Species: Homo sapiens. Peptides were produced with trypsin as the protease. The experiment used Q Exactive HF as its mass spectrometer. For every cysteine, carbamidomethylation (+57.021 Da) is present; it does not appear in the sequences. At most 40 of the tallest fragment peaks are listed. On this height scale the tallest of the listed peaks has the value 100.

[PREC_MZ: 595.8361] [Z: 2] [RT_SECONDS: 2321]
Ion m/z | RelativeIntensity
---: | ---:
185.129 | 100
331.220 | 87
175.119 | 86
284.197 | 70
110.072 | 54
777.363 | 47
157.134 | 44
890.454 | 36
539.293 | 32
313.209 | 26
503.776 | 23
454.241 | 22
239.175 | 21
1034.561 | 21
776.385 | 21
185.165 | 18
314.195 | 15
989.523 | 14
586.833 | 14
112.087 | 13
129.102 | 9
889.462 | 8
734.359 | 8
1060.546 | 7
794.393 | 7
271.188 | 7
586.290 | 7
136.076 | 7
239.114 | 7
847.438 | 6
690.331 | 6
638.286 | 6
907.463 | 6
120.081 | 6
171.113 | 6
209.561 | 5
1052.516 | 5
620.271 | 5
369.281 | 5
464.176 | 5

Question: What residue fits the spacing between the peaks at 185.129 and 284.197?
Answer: Gap: 99.068 | Match: valine (V) | Residue mass: 99.068

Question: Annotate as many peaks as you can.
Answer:
y1 +R 175.119
y2 +R 331.220
y6 794.393
y7++ +I 454.241
y8++ +V 503.776
y9++ +A 539.293
b2 +LA 185.129
b3 +V 284.197
y2-H2O 313.209
y2-NH3 314.195
y5-NH3 690.331
y6-H2O 776.385
y6-NH3 777.363
y7-H2O 889.462
y7-NH3 890.454
y8-NH3 989.523
y9-NH3 1060.546
a2 157.134
prec-H2O++ 586.833
AV internal 171.113
SNFD internal 464.176
immonium R-NH3 112.087
immonium F 120.081

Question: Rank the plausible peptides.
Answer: LAVISNFDRR - 99%

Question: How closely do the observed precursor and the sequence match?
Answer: Compared with the calculated m/z (595.8357), the error amounts to +0.7 ppm.